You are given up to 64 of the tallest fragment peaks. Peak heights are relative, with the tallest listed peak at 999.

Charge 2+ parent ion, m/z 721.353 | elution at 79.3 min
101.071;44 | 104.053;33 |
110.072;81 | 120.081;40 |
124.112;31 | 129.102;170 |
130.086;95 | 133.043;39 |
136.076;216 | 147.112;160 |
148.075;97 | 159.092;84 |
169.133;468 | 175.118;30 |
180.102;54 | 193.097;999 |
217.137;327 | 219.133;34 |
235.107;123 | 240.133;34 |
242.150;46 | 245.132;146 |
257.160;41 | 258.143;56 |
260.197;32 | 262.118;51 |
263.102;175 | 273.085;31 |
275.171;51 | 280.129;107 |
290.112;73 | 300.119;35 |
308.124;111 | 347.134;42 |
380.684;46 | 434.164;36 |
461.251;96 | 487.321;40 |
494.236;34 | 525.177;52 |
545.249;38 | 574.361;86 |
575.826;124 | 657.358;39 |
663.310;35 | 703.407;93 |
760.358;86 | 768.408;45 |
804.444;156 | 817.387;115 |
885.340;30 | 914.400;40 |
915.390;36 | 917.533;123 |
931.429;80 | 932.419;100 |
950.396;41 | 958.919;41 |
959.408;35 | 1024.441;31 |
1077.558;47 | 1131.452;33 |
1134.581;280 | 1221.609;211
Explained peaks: 147.112 -> y1 +K | 260.197 -> y2 +I | 487.321 -> y4 +NL | 574.361 -> y5 +S | 703.407 -> y6 +E | 804.444 -> y7 +T | 917.533 -> y8 +L | 1077.558 -> y9 +C(cam) | 1134.581 -> y10 +G | 1221.609 -> y11 +S | 308.124 -> b2 +(cam)-YS | 525.177 -> b4 +GC(cam) | 129.102 -> y1-H2O | 130.086 -> y1-NH3 | 290.112 -> b2-H2O | 347.134 -> b3-H2O | 193.097 -> a1 | 280.129 -> a2 | 133.043 -> Imm-C(cam) | 136.076 -> Imm-Y
Rank 1: (cam)-YSGC(cam)LTESNLIK
P(correct): 85%
Other contenders: something else, 15%
PTMs: carbamidomethylation on the N-terminus and carbamidomethylation on C4; Chemical formula: C61H100N16O22S; Monoisotopic mass: 1440.6919 Da; Organism: Mus musculus; Observed mass: 1440.691 Da; Residues the ladder does not order: N9-L10

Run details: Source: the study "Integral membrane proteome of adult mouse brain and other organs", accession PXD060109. The sample was sourced from Mus musculus. Experimental condition: genotype: wild type; material: bladder; extract: integral membrane fraction (carbonate-extracted); time: adult. The peptides come from proteins digested with trypsin.